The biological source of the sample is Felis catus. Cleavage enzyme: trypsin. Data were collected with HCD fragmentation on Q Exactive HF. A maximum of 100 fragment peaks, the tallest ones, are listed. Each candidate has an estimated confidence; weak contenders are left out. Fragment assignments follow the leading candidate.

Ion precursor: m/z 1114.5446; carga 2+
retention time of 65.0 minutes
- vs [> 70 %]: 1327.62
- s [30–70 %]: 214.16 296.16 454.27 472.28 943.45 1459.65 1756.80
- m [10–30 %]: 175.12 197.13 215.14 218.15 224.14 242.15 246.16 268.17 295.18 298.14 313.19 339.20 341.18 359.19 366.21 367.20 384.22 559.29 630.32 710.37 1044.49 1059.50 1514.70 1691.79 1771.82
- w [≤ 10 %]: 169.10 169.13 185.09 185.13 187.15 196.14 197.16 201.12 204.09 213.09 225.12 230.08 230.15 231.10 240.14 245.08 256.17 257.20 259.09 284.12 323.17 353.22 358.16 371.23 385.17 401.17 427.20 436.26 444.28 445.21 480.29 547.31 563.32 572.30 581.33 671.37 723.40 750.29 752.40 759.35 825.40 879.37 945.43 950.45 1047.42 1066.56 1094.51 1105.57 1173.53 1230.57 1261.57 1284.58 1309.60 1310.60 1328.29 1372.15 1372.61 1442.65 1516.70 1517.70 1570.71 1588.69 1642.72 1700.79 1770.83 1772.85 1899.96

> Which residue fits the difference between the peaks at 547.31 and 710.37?
The gap comes to 163.06. The residue that fits is tyrosine (Y), residue mass 163.06.

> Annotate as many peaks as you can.
y(2)-17 201.12 | b(2)-18 213.09 | y(2) 218.15 | b(2) 231.10 | internal-PAE 298.14 | b(3)-18 341.18 | b(3) 359.19 | internal-PTSD 401.17 | a(4) 444.28 | b(4)-18 454.27 | b(4) 472.28 | y(5) 547.31 | y(6) 710.37 | b(7)-17 752.40 | y(7) 825.40 | y(9) 1059.50 | y(11) 1261.57 | y(13)-17 1442.65 | y(13) 1459.65 | y(14)-18 1570.71 | y(14) 1588.69 | y(15)-17 1642.72 | y(16) 1756.80

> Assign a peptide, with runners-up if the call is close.
1. ETKLPAEPTSDFSDYSEIAK [firm, 99%]

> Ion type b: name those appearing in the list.
b2, b3 and b4.

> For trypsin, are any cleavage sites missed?
1 (after K3).